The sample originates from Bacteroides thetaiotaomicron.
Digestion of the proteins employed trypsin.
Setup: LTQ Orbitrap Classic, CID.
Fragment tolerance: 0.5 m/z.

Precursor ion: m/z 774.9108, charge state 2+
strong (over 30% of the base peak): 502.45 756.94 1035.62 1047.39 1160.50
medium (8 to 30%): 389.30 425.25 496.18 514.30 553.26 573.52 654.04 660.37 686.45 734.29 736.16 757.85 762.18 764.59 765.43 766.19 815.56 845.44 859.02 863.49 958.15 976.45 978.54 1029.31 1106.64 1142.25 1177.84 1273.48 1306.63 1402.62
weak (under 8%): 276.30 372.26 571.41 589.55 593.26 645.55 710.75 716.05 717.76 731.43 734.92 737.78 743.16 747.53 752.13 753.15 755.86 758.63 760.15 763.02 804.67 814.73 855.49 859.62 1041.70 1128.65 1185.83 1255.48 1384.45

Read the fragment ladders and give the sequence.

The neutral mass of the precursor (m/z 774.9108, 2+) is 1547.807 Da.

y series, C-terminal residue first, counted from water plus a proton (19.018):
y2 276.30: +257.28 = perhaps A + W, or E + K/Q, or R + T (order unknown)
y3 389.30: +113.00 = L/I
y4 502.45: +113.15 = L/I
y5 573.52: +71.07 = A
y6 686.45: +112.93 = L/I
y7 815.56: +129.11 = E
y8 978.54: +162.98 = Y
y9 1035.62: +57.08 = G
y10 1106.64: +71.02 = A
y11 1177.84: +71.20 = A
y12 1306.63: +128.79 = E
Last y ion to whole peptide (MH+): 242.18 = perhaps E + L/I, or K/Q + N (order unknown)

Starting from a proton (1.007), the b series reads from the N-terminus:
b ion 514.30: +513.29 = an unresolved gap
b ion 571.41: +57.11 = G
b ion 734.29: +162.88 = Y
b ion 863.49: +129.20 = E
b ion 976.45: +112.96 = L/I
b ion 1047.39: +70.94 = A
b ion 1160.50: +113.11 = L/I
b ion 1273.48: +112.98 = L/I
b ion 1402.62: +129.14 = E
Interval from the last b ion to the full peptide (MH+ less H2O): 128.18 = K/Q

From these steps alone: [242.18 Da]EAAGYELALLE(K/Q). Each L may be isoleucine.

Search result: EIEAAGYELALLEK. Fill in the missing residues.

242.18 Da is EI, whose residues add up to 242.127.
The peptide's calculated mass is 1547.808 Da.

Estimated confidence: secure
Identified fragments: 276.30 is y2, 389.30 is y3, 425.25 is b4-H2O, 496.18 is b5-H2O, 502.45 is y4, 514.30 is b5, 553.26 is b6-H2O, 571.41 is b6, 573.52 is y5, 589.55 is y11++, 654.04 is y12++, 686.45 is y6, 734.29 is b7, 766.19 is parent-H2O++, 815.56 is y7, 845.44 is b8-H2O, 863.49 is b8, 976.45 is b9, 978.54 is y8, 1035.62 is y9, 1047.39 is b10, 1106.64 is y10, 1160.50 is b11, 1177.84 is y11, 1273.48 is b12, 1306.63 is y12, 1402.62 is b13